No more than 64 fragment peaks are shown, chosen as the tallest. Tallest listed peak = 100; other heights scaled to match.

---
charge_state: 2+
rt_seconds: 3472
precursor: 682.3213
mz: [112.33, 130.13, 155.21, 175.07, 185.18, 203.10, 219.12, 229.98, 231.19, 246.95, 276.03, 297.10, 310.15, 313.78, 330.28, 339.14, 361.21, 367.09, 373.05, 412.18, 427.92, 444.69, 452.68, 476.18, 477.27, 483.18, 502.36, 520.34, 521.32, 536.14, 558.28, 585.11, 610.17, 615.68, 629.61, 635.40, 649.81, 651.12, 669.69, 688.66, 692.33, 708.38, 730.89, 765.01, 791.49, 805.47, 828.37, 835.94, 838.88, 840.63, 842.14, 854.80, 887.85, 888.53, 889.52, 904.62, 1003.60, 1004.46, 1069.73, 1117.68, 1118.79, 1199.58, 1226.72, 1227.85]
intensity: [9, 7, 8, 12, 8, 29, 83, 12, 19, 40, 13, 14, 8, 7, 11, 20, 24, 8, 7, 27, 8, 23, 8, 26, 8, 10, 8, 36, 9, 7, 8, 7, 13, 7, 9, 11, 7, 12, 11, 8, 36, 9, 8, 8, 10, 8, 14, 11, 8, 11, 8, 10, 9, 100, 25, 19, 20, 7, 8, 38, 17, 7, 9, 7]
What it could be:
1. M[Oxidation]VNDPVGDMLTR (0.99)
Modified residues: oxidation on M1; Calculated monoisotopic mass: 1362.6272 Da; Error: +0.6 ppm; Explained intensity: 54%; Backbone bonds with an ion: 9 of 11; Protein: Small ribosomal subunit protein uS8 (rpsH, A0A1S1PAI5); Order not shown by the fragments: M1-V2, M9-L10
Peak assignments: y8 (888.53); a2 (219.12); b2 (246.95); y10 (1117.68); y6 (692.33); y4 (520.34); b4 (476.18); y8 isotope (889.52); b3 (361.21); y8++ (444.69); y9 (1003.60); y10 isotope (1118.79); y2 (276.03); y1 (175.07); y5 (635.40); y7 (791.49); y4 isotope (521.32); b4 isotope (477.27); y9 isotope (1004.46); y11-NH3 (1199.58)

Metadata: Species: Methylorubrum extorquens PA1. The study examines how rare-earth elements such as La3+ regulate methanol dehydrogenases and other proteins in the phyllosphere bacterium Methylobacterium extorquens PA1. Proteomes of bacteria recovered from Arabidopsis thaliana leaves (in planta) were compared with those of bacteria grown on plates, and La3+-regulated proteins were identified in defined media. The sample: strain: PA1; material: bacterial cells. The peptides come from proteins digested with trypsin. Instrument and fragmentation method: Orbitrap Fusion, HCD. Expect fragment mass errors of up to 0.5 m/z.